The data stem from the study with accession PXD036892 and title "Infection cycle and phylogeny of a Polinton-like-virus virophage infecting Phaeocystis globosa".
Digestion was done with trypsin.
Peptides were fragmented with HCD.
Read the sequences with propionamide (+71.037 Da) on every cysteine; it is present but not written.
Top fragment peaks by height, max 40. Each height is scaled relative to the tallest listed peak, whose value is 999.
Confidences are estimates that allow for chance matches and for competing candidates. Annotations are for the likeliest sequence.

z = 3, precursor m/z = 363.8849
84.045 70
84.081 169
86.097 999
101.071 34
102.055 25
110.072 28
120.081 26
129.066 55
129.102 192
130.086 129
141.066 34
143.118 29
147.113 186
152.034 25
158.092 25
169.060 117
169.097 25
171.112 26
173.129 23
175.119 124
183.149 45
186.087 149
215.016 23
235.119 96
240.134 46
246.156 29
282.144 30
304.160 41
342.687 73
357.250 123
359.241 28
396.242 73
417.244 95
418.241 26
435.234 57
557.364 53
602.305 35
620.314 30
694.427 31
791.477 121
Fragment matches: {"y1 +K": 147.11, "y3 +PI": 357.25, "y5 +TV": 557.36, "y6 +H": 694.43, "y7 +P": 791.48, "y7 2+": 396.24, "b2 +IG": 171.11, "y1-H2O": 129.10, "y1-NH3": 130.09, "b3-NH3": 282.14, "a2": 143.12, "internal GQ-CO": 158.09, "internal GQ": 186.09, "internal PH": 235.12, "internal PHTV": 435.23, "Imm-Q-NH3": 84.05, "Imm-K-NH3": 84.08, "Imm-L/I": 86.10, "Imm-Q": 101.07, "Imm-H": 110.07}
Interpretation: IGQPHTVPIK [99%]
Chemical formula: C50H84N14O13
Monoisotopic mass: 1088.6342 Da
Error: -1.2 ppm
Order taken from the database: I1-G2, T6-V7, P8-I9